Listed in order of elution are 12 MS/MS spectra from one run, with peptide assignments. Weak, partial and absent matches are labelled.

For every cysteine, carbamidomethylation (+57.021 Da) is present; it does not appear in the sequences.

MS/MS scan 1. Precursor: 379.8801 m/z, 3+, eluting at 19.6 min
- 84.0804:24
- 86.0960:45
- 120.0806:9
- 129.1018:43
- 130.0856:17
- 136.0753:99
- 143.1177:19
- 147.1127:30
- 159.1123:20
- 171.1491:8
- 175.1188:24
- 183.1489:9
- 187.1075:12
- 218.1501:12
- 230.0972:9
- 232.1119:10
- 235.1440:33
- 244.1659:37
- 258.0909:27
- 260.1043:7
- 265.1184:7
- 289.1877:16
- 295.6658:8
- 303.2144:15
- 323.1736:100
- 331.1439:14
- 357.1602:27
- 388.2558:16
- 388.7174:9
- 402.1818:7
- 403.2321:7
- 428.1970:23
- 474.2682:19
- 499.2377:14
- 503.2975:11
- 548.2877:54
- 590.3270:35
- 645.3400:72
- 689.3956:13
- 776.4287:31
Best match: YVVSVSAEKR
P(correct): 99%
Modifications: none | Monoisotopic mass: 1136.6190 Da | Intensity explained: 30% | Organism: Toxoplasma gondii
Peak labels: 84.0804 -> imm. K-NH3, 136.0753 -> imm. Y, 175.1188 -> y1, 235.1440 -> a2, 295.6658 -> y5++, 303.2144 -> y2, 388.7174 -> y7++, 503.2975 -> y4, 590.3270 -> y5, 689.3956 -> y6, 776.4287 -> y7

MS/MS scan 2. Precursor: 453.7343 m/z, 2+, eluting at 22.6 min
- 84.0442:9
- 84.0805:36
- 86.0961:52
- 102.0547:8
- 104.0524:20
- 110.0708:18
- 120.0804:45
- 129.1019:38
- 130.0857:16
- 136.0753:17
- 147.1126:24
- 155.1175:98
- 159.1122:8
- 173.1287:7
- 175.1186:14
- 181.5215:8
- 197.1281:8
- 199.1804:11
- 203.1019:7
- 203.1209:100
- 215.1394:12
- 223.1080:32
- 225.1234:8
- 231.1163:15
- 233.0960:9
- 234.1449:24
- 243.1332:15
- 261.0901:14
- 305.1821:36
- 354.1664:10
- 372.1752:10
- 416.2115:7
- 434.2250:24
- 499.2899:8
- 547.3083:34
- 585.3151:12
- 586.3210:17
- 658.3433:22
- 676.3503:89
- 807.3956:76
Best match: VMELEASK
P(correct): 99%
Modifications: none | Monoisotopic mass: 905.4528 Da | Intensity explained: 70% | Organism: Toxoplasma gondii
Peak labels: 84.0442 -> imm. E-H2O, 84.0805 -> imm. K-NH3, 86.0961 -> imm. L/I, 102.0547 -> imm. E, 104.0524 -> imm. M, 129.1019 -> y1-H2O, 130.0857 -> y1-NH3, 147.1126 -> y1, 203.1209 -> a2, 215.1394 -> int EL-CO, 225.1234 -> int EL-H2O, 231.1163 -> b2, 233.0960 -> int ME-CO, 234.1449 -> y2, 243.1332 -> int EL, 261.0901 -> int ME, 305.1821 -> y3, 354.1664 -> int ELE-H2O, 372.1752 -> int ELE, 416.2115 -> y4-H2O, 434.2250 -> y4, 547.3083 -> y5, 658.3433 -> y6-H2O, 676.3503 -> y6, 807.3956 -> y7

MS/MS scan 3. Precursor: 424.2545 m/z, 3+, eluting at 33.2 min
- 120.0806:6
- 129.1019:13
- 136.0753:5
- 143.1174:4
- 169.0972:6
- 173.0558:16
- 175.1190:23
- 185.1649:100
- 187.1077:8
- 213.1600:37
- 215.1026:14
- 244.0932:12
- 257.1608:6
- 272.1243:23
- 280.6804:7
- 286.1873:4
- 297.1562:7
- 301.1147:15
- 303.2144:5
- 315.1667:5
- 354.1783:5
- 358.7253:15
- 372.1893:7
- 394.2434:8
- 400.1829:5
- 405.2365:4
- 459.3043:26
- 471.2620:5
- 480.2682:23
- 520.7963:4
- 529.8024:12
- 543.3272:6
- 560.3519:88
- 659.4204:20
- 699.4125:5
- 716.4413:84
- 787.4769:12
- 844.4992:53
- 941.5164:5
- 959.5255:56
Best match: VLSAAAPTKREK
P(correct): 60%
Peak labels: 129.1019 -> y1-H2O, 185.1649 -> a2, 213.1600 -> b2, 280.6804 -> y4++, 520.7963 -> y10-H2O++, 529.8024 -> y10++, 543.3272 -> y4-NH3, 560.3519 -> y4

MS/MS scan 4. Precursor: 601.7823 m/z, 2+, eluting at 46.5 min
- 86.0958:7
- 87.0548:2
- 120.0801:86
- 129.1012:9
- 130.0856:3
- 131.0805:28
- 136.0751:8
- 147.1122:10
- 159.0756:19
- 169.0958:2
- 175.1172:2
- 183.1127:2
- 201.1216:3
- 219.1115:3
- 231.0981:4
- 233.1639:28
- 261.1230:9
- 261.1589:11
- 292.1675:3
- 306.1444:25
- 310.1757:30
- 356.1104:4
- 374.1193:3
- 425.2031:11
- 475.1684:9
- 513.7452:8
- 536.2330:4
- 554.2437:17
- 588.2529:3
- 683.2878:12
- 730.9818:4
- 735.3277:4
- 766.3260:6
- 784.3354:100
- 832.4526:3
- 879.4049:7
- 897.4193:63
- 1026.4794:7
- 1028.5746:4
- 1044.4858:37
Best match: SAFLTEEDYK
P(correct): 99%
Modifications: none | Monoisotopic mass: 1201.5503 Da | Intensity explained: 94% | Organism: Toxoplasma gondii
Peak labels: 86.0958 -> imm. L/I, 120.0801 -> imm. F, 129.1012 -> y1-H2O, 130.0856 -> y1-NH3, 131.0805 -> a2, 136.0751 -> imm. Y, 147.1122 -> y1, 159.0756 -> b2, 219.1115 -> int AF, 231.0981 -> int TE, 233.1639 -> int FL-CO, 261.1589 -> int FL, 292.1675 -> y2-H2O, 306.1444 -> b3, 310.1757 -> y2, 356.1104 -> int EED-H2O, 374.1193 -> int EED, 425.2031 -> y3, 475.1684 -> int TEED, 513.7452 -> y8-H2O++, 536.2330 -> y4-H2O, 554.2437 -> y4, 683.2878 -> y5, 766.3260 -> y6-H2O, 784.3354 -> y6, 879.4049 -> y7-H2O, 897.4193 -> y7, 1026.4794 -> y8-H2O, 1044.4858 -> y8

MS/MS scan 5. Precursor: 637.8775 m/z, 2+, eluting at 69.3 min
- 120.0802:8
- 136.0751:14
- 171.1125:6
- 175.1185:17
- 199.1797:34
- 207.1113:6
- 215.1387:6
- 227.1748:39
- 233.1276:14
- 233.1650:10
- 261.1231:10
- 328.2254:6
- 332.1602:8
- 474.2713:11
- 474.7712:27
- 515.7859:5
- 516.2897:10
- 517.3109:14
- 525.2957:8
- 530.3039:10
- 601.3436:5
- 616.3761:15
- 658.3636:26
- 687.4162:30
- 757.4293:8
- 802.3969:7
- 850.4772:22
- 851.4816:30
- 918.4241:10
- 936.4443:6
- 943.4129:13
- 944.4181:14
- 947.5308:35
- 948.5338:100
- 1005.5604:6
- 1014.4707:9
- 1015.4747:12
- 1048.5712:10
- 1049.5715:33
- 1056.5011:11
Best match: LLTPYAVTIQR
P(correct): 99%
Modifications: none | Monoisotopic mass: 1273.7394 Da | Intensity explained: 39% | Organism: Toxoplasma gondii
Peak labels: 136.0751 -> imm. Y, 175.1185 -> y1, 199.1797 -> a2, 227.1748 -> b2, 328.2254 -> b3, 332.1602 -> int PYA, 474.2713 -> y8++, 515.7859 -> y9-H2O++, 517.3109 -> y4, 616.3761 -> y5, 687.4162 -> y6, 850.4772 -> y7, 947.5308 -> y8, 1048.5712 -> y9
Likely also present: VIDHEYDAIVVGAGGAGLR (3+), giving 530.3039 -> y6, 601.3436 -> y7, 658.3636 -> y8, 757.4293 -> y9, 943.4129 -> b8, 1056.5011 -> b9

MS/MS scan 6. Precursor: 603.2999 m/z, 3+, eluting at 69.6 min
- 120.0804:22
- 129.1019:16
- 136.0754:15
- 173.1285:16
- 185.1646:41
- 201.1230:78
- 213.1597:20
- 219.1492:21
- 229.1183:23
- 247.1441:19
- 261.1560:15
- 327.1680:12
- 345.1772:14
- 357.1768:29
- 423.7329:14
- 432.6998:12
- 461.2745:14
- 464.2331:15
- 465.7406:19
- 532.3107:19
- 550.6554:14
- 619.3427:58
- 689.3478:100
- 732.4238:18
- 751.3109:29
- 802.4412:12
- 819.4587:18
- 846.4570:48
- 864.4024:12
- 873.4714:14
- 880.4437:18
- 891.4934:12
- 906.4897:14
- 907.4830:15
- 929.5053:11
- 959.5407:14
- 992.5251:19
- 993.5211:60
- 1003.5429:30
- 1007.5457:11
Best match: VM(+15.99)NNFELAALPQTSEK
P(correct): 90%
Modifications: oxidation on M2 | Monoisotopic mass: 1806.8822 Da | Intensity explained: 26% | Organism: Toxoplasma gondii
Peak labels: 120.0804 -> imm. F, 129.1019 -> y1-H2O, 327.1680 -> int PQT, 345.1772 -> y6++, 464.2331 -> y4, 689.3478 -> y6, 751.3109 -> b6, 802.4412 -> y7, 864.4024 -> b7, 873.4714 -> y8

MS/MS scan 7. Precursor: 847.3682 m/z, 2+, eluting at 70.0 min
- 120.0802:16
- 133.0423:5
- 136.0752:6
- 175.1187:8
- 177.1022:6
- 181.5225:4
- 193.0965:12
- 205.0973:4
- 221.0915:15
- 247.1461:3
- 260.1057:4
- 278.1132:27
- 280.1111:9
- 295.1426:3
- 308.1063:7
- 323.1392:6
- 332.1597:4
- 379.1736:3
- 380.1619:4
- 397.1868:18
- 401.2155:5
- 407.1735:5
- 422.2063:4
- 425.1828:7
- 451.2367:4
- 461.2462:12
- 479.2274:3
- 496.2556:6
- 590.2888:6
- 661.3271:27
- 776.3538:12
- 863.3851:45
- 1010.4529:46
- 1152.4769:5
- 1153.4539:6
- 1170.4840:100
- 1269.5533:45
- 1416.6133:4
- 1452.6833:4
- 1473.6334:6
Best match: GYGFVCFSDAESAQR
P(correct): 99%
Modifications: only the fixed ones | Monoisotopic mass: 1692.7202 Da | Intensity explained: 90% | Organism: Toxoplasma gondii
Peak labels: 120.0802 -> imm. F, 133.0423 -> imm. C(cam), 136.0752 -> imm. Y, 175.1187 -> y1, 177.1022 -> int GF-CO, 193.0965 -> a2, 205.0973 -> int GF, 221.0915 -> b2, 247.1461 -> int FV, 260.1057 -> b3-H2O, 278.1132 -> b3, 280.1111 -> int CF-CO, 308.1063 -> int CF, 397.1868 -> a4, 407.1735 -> b4-H2O, 425.1828 -> b4, 461.2462 -> y4, 590.2888 -> y5, 661.3271 -> y6, 776.3538 -> y7, 863.3851 -> y8, 1010.4529 -> y9, 1152.4769 -> y10-H2O, 1153.4539 -> y10-NH3, 1170.4840 -> y10, 1269.5533 -> y11, 1416.6133 -> y12, 1473.6334 -> y13

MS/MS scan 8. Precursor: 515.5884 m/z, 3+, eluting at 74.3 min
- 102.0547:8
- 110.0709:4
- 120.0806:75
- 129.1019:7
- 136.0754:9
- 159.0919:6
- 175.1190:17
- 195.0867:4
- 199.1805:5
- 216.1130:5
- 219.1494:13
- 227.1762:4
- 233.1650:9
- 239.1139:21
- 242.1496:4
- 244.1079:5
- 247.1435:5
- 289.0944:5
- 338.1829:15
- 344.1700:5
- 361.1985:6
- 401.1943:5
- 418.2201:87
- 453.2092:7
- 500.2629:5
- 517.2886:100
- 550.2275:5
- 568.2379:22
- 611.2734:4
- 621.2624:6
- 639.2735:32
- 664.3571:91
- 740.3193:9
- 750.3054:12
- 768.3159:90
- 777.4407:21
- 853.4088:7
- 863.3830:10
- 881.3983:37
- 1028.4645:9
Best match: THVDDAELFVGWR
P(correct): 99%
Modifications: none | Monoisotopic mass: 1543.7419 Da | Intensity explained: 94% | Organism: Toxoplasma gondii
Peak labels: 102.0547 -> imm. E, 110.0709 -> imm. H, 120.0806 -> imm. F, 159.0919 -> imm. W, 175.1190 -> y1, 216.1130 -> int GW-CO, 219.1494 -> int FV-CO, 239.1139 -> b2, 244.1079 -> int GW, 247.1435 -> int FV, 338.1829 -> b3, 344.1700 -> y2-NH3, 361.1985 -> y2, 401.1943 -> y3-NH3, 418.2201 -> y3, 453.2092 -> b4, 500.2629 -> y4-NH3, 517.2886 -> y4, 550.2275 -> b5-H2O, 568.2379 -> b5, 621.2624 -> b6-H2O, 639.2735 -> b6, 664.3571 -> y5, 740.3193 -> a7, 750.3054 -> b7-H2O, 768.3159 -> b7, 777.4407 -> y6, 853.4088 -> a8, 863.3830 -> b8-H2O, 881.3983 -> b8, 1028.4645 -> b9

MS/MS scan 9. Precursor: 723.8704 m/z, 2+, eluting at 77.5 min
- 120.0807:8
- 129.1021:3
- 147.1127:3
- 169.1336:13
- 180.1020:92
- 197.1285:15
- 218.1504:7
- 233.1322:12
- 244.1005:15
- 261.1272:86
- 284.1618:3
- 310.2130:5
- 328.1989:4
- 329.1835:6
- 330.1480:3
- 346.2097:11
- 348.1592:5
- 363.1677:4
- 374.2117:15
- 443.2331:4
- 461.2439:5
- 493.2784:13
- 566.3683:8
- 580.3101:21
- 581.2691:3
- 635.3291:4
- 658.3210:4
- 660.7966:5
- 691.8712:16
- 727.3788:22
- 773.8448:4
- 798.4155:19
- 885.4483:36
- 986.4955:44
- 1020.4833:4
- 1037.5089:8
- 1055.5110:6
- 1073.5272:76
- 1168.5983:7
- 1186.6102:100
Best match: LM(+15.99)LSTSAFSFQAK
P(correct): 99%
Modifications: oxidation on M2 | Monoisotopic mass: 1445.7225 Da | Intensity explained: 77% | Organism: Toxoplasma gondii
Peak labels: 120.0807 -> imm. F, 129.1021 -> y1-H2O, 147.1127 -> y1, 197.1285 -> b2-CH4SO, 218.1504 -> y2, 233.1322 -> a2, 261.1272 -> b2, 310.2130 -> b3-CH4SO, 328.1989 -> y3-H2O, 329.1835 -> y3-NH3, 330.1480 -> int M(+15.99)LS-H2O, 346.2097 -> y3, 348.1592 -> int M(+15.99)LS, 363.1677 -> int SFQ, 374.2117 -> b3, 461.2439 -> b4, 493.2784 -> y4, 580.3101 -> y5, 658.3210 -> y12-H2O++, 691.8712 -> precursor-CH4SO++, 727.3788 -> y6, 798.4155 -> y7, 885.4483 -> y8, 986.4955 -> y9, 1055.5110 -> y10-H2O, 1073.5272 -> y10, 1168.5983 -> y11-H2O, 1186.6102 -> y11

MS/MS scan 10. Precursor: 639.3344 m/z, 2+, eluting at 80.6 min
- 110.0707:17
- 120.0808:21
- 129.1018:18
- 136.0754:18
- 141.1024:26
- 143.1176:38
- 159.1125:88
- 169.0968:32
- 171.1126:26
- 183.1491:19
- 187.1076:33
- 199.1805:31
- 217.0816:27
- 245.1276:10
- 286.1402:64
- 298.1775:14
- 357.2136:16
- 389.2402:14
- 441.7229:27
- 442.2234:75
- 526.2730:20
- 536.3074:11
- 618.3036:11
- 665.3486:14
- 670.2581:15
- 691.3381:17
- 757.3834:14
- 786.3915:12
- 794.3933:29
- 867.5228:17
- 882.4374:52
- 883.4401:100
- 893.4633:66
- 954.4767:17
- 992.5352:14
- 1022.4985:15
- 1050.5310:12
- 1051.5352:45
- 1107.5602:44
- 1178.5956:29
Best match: VADVVEEFIEK
P(correct): 99%
Modifications: none | Monoisotopic mass: 1276.6551 Da | Intensity explained: 33% | Organism: Toxoplasma gondii
Peak labels: 120.0808 -> imm. F, 129.1018 -> y1-H2O, 143.1176 -> a2, 171.1126 -> b2, 286.1402 -> b3, 389.2402 -> y3, 536.3074 -> y4, 665.3486 -> y5, 794.3933 -> y6, 893.4633 -> y7, 992.5352 -> y8, 1107.5602 -> y9, 1178.5956 -> y10

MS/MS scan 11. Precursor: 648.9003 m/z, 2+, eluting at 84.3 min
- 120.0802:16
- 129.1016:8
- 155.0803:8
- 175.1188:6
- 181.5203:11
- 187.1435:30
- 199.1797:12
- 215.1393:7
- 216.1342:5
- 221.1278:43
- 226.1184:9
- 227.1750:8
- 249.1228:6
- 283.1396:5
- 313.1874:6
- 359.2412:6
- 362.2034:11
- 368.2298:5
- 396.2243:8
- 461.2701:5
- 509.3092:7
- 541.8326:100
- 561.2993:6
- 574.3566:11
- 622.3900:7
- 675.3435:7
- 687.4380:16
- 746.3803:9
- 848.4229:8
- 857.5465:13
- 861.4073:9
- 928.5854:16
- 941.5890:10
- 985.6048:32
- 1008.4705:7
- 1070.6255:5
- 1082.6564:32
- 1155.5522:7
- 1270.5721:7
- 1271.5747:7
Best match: TLPGAGLLLVSAGK
P(correct): 99%
Modifications: none | Monoisotopic mass: 1295.7813 Da | Intensity explained: 64% | Organism: Toxoplasma gondii
Peak labels: 129.1016 -> y1-H2O, 155.0803 -> int PG, 187.1435 -> a2, 199.1797 -> int LL-CO, 215.1393 -> b2, 226.1184 -> int PGA, 227.1750 -> int LL, 283.1396 -> int PGAG, 362.2034 -> y4, 396.2243 -> int PGAGL, 461.2701 -> y5, 509.3092 -> int PGAGLL, 541.8326 -> y12++, 574.3566 -> y6, 687.4380 -> y7, 857.5465 -> y9, 928.5854 -> y10, 985.6048 -> y11, 1082.6564 -> y12

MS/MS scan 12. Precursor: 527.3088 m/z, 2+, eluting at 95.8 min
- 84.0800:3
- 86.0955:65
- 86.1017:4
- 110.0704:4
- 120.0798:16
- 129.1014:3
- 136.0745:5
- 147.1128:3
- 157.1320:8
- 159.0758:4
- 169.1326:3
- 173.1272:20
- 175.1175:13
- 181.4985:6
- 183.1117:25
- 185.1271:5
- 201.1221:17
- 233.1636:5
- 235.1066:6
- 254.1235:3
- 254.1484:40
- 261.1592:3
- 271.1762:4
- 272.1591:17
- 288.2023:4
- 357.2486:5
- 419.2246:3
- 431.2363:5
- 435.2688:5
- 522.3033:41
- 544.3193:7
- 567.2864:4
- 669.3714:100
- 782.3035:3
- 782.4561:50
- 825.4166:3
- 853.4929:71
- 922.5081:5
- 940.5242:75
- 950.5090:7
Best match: LSALFSFLR
P(correct): 99%
Modifications: none | Monoisotopic mass: 1052.6019 Da | Intensity explained: 89% | Organism: Toxoplasma gondii
Peak labels: 86.0955 -> imm. L/I, 120.0798 -> imm. F, 157.1320 -> int AL-CO, 159.0758 -> int SA, 173.1272 -> a2, 175.1175 -> y1, 183.1117 -> b2-H2O, 185.1271 -> int AL, 201.1221 -> b2, 233.1636 -> int LF-CO, 235.1066 -> int FS, 254.1484 -> b3-H2O, 261.1592 -> int LF, 271.1762 -> y2-NH3, 272.1591 -> b3, 288.2023 -> y2, 435.2688 -> y3, 522.3033 -> y4, 669.3714 -> y5, 782.4561 -> y6, 853.4929 -> y7, 922.5081 -> y8-H2O, 940.5242 -> y8

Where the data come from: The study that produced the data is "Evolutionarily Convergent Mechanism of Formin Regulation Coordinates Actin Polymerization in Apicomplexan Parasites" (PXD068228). Species: Toxoplasma gondii ME49. Bead-bound proteins boiled in reducing buffer, partly separated on 12% Bis-Tris gel, Coomassie-stained, excised, reduced, alkylated, trypsin-digested in gel; 2 h C18 nanoLC on Orbitrap Eclipse, data-dependent HCD MS2. Conditions of this sample: strain: ME49; extract: in-gel tryptic digest. Proteolysis was carried out with trypsin. The instrument in this experiment was Orbitrap Eclipse.